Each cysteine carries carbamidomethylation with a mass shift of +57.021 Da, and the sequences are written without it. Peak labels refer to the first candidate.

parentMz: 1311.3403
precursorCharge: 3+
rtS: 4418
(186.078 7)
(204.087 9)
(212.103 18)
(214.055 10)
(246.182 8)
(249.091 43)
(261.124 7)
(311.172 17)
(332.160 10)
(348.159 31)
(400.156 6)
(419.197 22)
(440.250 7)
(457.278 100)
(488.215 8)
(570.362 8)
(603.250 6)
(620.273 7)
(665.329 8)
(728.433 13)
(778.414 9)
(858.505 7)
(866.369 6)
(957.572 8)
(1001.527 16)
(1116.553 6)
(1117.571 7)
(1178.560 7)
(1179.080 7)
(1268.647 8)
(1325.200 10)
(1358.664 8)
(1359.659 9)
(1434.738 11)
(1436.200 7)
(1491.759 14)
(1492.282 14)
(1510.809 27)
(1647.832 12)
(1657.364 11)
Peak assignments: 246.182: y2 +VK | 457.278: y4 +PN | 570.362: y5 +I | 728.433: y7 +AS | 1001.527: y10 +GTD | 1116.553: y11 +D | 1510.809: y15 | 1434.738: y28++ | 249.091: b2 +TM[+15.9949] | 348.159: b3 +V | 419.197: b4 +A | 620.273: b6 +SN | 440.250: y4-NH3 | 488.215: b5-H2O | 603.250: b6-NH3 | 212.103: NP internal | 261.124: PY internal | 311.172: PNV internal | 332.160: PYA internal | 665.329: PYAIGY internal
Match: TM[+15.9949]VASNPYAIGYISLGTVDESVHPLAIDGTDASIPNVK
Reliability: 0.90
Theoretical neutral mass: 3930.9561 Da | Error: +10.9 ppm | Explained intensity: 68% | Backbone bonds with an ion: 12 of 37 | Observed mass: 3930.999 Da | Order not fixed by the main ion series: T1-M2, S5-N6, P7-I10, G11-H23, P24-I27, G29-D31, A32-S33, P35-N36, V37-K38

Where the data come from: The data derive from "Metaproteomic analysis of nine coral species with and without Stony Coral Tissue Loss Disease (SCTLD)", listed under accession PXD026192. The digest was prepared with trypsin. Instrument | Orbitrap Fusion Lumos.